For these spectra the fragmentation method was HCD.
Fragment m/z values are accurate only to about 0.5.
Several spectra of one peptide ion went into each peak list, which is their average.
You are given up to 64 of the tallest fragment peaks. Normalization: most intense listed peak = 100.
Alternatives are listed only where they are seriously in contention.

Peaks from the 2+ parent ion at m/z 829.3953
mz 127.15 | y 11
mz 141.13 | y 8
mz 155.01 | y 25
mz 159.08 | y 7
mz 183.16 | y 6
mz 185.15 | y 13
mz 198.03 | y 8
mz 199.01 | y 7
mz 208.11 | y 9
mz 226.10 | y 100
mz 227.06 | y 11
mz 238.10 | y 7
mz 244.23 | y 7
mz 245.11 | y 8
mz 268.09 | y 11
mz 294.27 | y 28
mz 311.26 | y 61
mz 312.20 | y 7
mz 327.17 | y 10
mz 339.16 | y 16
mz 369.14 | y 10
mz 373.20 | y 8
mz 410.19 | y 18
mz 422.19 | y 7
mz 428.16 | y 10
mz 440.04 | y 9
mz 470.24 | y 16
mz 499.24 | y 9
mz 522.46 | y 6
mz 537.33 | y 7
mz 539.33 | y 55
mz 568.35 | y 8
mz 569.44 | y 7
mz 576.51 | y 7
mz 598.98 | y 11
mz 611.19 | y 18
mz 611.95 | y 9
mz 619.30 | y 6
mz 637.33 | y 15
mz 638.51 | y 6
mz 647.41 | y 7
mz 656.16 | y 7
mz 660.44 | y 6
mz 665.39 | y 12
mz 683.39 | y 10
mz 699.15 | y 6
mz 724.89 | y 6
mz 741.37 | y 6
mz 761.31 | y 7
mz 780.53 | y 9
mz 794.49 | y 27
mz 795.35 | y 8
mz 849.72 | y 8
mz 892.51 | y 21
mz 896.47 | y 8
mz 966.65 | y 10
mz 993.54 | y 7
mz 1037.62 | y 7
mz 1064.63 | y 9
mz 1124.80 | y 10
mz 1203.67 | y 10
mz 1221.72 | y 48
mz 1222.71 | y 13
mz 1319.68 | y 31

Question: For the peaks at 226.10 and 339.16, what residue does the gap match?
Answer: Gap 113.06: leucine or isoleucine (L/I), residue mass 113.08.

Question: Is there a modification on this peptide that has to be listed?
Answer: Yes. Modification entry: phosphorylation on S14.

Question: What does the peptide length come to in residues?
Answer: 17 residues in total.

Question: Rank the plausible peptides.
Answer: GPALPSAATPSAPS[Phospho]PEK
Conf.: 0.99

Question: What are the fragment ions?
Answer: {"y3": 373.20, "y5": 637.33, "y8": 892.51, "y10": 1064.63, "y11(2+)": 568.35, "y13": 1319.68, "y13(2+)": 660.44, "b2": 155.01, "b3": 226.10, "b4": 339.16, "b8": 665.39, "y5-H3PO4": 539.33, "y5-H2O": 619.30, "y8-H3PO4": 794.49, "y10-H3PO4": 966.65, "y11-H3PO4": 1037.62, "y13-H3PO4": 1221.72, "b3-H2O": 208.11, "b7-H2O": 576.51, "b8-H2O": 647.41, "a2": 127.15, "a3": 198.03, "a4": 311.26, "prec-H3PO4(2+)": 780.53, "y5 isotope": 638.51}

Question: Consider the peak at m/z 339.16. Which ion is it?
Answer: At m/z 339.16 the ion is b4, which denotes the first 4 residues (GPAL), charge 1+.

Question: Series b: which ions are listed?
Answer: b2, b3, b4 and b8.

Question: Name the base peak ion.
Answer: At m/z 226.10: b3, corresponding to the first 3 residues (GPA), charge 1+.

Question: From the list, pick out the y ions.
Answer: y3, y5, y8, y10, y11 and y13.